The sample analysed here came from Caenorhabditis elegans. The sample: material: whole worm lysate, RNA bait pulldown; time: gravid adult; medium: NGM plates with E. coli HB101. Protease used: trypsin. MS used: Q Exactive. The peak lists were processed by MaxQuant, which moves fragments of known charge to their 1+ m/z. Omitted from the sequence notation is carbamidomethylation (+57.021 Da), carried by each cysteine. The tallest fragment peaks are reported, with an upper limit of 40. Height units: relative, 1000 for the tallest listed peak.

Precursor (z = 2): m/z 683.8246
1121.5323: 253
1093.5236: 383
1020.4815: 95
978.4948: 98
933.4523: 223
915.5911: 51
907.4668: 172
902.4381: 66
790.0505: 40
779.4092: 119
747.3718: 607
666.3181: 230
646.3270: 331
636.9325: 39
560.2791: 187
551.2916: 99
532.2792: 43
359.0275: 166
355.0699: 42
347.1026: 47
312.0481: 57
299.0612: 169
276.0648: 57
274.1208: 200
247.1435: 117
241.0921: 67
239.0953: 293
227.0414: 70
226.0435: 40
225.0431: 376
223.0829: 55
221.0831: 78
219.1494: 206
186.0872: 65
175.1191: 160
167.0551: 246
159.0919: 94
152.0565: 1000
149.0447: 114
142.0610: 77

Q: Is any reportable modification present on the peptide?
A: No, nothing to report.

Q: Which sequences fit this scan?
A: {"LCDAQIDQFTR": "secure"}

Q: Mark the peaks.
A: 175.1191 y1, 551.2916 y4, 666.3181 y5, 779.4092 y6, 907.4668 y7, 978.4948 y8, 1093.5236 y9, 274.1208 b2, 347.1026 int. CDA

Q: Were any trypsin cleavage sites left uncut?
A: No, none.

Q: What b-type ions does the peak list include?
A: b2.

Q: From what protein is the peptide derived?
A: Ribonuclease 3 (drsh-1, O01326), residues 461 to 471.

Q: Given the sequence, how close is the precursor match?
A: The calculated value is m/z 683.8246, and the resulting error is 0.0 ppm.